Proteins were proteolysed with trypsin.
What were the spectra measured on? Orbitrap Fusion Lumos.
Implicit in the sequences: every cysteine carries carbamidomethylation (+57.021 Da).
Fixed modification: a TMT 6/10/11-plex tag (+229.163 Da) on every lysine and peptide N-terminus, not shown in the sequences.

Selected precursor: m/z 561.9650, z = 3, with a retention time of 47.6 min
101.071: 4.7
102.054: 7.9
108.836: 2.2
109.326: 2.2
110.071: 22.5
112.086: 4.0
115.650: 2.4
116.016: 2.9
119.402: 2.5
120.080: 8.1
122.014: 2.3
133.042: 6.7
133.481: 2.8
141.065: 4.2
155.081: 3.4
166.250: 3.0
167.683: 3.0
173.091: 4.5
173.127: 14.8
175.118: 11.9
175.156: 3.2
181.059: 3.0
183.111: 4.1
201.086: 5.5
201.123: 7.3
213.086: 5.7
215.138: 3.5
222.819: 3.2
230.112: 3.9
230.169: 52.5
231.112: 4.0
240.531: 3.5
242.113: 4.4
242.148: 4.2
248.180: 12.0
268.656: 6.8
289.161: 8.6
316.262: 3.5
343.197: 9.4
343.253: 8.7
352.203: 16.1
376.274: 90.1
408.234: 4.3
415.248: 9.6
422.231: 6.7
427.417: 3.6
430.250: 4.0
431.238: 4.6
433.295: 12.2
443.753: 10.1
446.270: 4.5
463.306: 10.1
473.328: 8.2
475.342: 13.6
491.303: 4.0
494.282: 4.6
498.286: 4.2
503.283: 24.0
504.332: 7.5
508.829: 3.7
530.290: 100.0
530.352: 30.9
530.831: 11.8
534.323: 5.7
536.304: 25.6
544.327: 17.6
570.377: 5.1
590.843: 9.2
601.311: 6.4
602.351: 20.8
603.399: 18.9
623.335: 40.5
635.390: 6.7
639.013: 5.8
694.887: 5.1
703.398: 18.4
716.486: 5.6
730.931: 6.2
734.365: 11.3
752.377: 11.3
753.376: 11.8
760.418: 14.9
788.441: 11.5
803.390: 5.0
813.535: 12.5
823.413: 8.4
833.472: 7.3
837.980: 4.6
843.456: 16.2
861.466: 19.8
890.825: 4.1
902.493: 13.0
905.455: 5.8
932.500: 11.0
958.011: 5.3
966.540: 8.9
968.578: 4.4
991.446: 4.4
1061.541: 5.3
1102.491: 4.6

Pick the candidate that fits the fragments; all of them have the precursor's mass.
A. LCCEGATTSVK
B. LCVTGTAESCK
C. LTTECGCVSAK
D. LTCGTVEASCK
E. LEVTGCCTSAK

B fits best. Compare the matched b and y ions: 4 for A, 14 for B, 2 for C, 8 for D and 3 for E.

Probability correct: 0.99
Explained peaks: imm E = 102.054, imm C(cam) = 133.042, int GTA = 230.112, whole tag = 230.169, y2^2 = 268.656, b1 = 343.253, y1 = 376.274, b2 = 503.283, y2 = 536.304, b3 = 602.351, y3 = 623.335, b4 = 703.398, y4-H2O = 734.365, y4 = 752.377, b5 = 760.418, y5 = 823.413, a6 = 833.472, b6-H2O = 843.456, b6 = 861.466, b7 = 932.500, b8 = 1061.541